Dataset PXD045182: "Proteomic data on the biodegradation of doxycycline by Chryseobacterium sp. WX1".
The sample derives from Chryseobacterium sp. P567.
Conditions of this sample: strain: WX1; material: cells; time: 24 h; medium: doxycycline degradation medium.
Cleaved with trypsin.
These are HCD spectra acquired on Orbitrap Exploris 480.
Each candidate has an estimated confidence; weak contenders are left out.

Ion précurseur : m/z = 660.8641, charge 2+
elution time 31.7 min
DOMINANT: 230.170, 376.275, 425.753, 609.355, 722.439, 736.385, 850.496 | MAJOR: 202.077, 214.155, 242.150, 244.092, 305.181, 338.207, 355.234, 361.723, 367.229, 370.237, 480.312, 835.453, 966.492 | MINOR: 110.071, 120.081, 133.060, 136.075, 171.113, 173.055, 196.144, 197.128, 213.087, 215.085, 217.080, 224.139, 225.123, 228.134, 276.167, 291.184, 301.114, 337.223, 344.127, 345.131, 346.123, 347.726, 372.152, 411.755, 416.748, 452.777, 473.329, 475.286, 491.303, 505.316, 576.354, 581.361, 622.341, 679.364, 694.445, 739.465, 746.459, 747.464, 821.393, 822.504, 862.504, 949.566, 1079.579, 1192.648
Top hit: QLLMVGGMDK(tmt), probability 99%
Molecular formula: C54[13C]4H102N13[15N]O16S2
Calculated monoisotopic mass: 1319.7144 Da
Mass error: -0.6 ppm
Matched intensity: 34%
Observed mass: 1319.714 Da
Order taken from the database: Q1-L2
Ion assignments: 376.275 = y1; 491.303 = y2; 622.341 = y3; 679.364 = y4; 736.385 = y5; 835.453 = y6; 966.492 = y7; 1079.579 = y8; 242.150 = b2; 355.234 = b3; 224.139 = b2-H2O; 225.123 = b2-NH3; 337.223 = b3-H2O; 338.207 = b3-NH3; 214.155 = a2; 230.170 = whole tag